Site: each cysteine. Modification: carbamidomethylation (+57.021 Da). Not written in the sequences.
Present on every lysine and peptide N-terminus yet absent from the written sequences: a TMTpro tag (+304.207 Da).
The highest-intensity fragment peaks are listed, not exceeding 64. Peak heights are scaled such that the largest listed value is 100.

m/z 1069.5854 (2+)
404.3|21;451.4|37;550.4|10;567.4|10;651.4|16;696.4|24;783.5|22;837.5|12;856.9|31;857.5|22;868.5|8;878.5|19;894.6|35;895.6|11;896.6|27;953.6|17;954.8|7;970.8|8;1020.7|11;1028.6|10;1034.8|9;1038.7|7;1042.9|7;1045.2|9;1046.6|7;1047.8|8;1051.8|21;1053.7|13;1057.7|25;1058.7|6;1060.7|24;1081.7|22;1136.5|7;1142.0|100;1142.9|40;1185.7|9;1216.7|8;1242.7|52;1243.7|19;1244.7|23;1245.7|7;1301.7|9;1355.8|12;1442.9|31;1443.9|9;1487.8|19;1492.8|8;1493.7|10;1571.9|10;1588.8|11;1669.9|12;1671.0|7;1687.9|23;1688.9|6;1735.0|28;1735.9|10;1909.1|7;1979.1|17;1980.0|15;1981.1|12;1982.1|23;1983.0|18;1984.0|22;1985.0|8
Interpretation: VYESIGQYGGETVK (confidence 99%)
Molecular formula: C84[13C]14H154N18[15N]4O30
Monoisotopic mass: 2137.1552 Da
Precursor error: +0.5 ppm
Intensity explained: 60%
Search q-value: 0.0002
Source protein: Protein PALS1 (PALS1, Q8N3R9)
Residues: 242-255
Organism: Homo sapiens
Measured neutral mass: 2137.156 Da
Residues the ladder does not order: G10-E11
Peak labels: {"404.3": "b1", "451.4": "y1", "550.4": "y2", "567.4": "b2", "651.4": "y3", "696.4": "b3", "783.5": "b4", "837.5": "y5", "868.5": "a5", "878.5": "b5-H2O", "894.6": "y6", "895.6": "y6 13C", "896.6": "b5", "953.6": "b6", "954.8": "b6 13C", "1053.7": "a7", "1057.7": "y7", "1058.7": "y7 13C", "1060.7": "precursor-H2O++", "1081.7": "b7", "1185.7": "y8", "1216.7": "a8", "1242.7": "y9", "1243.7": "y9 13C", "1244.7": "b8", "1245.7": "b8 13C", "1301.7": "b9", "1355.8": "y10", "1442.9": "y11", "1443.9": "y11 13C", "1487.8": "b11", "1571.9": "y12", "1588.8": "b12", "1669.9": "b13-H2O", "1687.9": "b13", "1688.9": "b13 13C", "1735.0": "y13", "1735.9": "y13 13C"}

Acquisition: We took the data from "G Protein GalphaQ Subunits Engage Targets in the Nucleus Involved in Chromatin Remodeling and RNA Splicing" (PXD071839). Biological source: Homo sapiens. Sample conditions: strain: HEK293A; material: cells; extract: streptavidin pulldown of biotinylated proteins; multiplexed conditions: Galphaq(Q209L)-TurboID, Galphaq(wild type)-TurboID, TurboID-CaaX control. Cleaved with trypsin. The peptide ions were fragmented by CID; the mass spectrometer was Orbitrap Fusion. Low-resolution MS/MS; allow 0.5 m/z on fragment masses.